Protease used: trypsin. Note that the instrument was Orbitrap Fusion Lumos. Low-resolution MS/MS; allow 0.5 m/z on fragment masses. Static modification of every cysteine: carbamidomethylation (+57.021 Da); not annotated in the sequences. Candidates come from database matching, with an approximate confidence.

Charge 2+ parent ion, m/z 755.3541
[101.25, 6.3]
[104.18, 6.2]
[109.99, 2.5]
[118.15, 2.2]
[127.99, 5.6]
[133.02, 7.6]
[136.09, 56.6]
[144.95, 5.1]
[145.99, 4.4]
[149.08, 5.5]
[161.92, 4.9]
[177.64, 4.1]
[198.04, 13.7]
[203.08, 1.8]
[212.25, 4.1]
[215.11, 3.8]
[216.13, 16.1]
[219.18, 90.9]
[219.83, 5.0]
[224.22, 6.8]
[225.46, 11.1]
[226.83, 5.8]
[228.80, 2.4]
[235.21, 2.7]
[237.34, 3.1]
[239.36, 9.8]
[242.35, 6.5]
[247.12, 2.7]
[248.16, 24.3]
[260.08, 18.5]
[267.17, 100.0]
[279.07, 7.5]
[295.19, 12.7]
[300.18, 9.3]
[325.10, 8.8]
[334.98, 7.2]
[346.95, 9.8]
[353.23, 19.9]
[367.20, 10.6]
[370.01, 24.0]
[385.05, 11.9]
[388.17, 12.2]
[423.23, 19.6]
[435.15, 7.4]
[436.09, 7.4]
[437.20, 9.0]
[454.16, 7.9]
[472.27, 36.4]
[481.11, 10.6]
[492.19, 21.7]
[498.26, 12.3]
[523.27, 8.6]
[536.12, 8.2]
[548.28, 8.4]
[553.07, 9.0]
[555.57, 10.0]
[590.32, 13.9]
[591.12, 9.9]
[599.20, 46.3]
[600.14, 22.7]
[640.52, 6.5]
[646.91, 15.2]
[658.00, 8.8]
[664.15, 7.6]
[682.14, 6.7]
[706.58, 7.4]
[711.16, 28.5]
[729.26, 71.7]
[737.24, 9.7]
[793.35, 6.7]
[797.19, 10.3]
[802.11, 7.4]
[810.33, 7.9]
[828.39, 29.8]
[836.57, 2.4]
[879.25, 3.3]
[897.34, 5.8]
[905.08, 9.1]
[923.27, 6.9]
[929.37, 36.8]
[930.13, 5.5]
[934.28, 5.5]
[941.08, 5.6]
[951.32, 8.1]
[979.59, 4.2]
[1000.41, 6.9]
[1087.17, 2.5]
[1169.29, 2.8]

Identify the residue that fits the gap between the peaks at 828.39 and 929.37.
Observed 100.98, residue mass 101.05, matched to threonine (T).

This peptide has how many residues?
13 residues in total.

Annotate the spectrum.
248.16 [y2]; 385.05 [y3]; 472.27 [y4]; 729.26 [y6]; 828.39 [y7]; 929.37 [y8]; 1000.41 [y9]; 295.19 [b2]; 423.23 [b3]; 682.14 [b6]; 367.20 [y3-H2O]; 454.16 [y4-H2O]; 810.33 [y7-H2O]; 492.19 [b4-H2O]; 664.15 [b6-H2O]; 267.17 [a2]; 553.07 [a5]; 104.18 [M immonium]; 109.99 [H immonium]

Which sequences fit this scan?
YMQSATVEQSHTK, 99%

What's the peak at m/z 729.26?
That's y6 at m/z 729.26, in other words the last 6 residues (EQSHTK), charge 1+.

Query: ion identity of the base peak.
At m/z 267.17: a2, corresponding to the first 2 residues (YM), charge 1+, minus CO.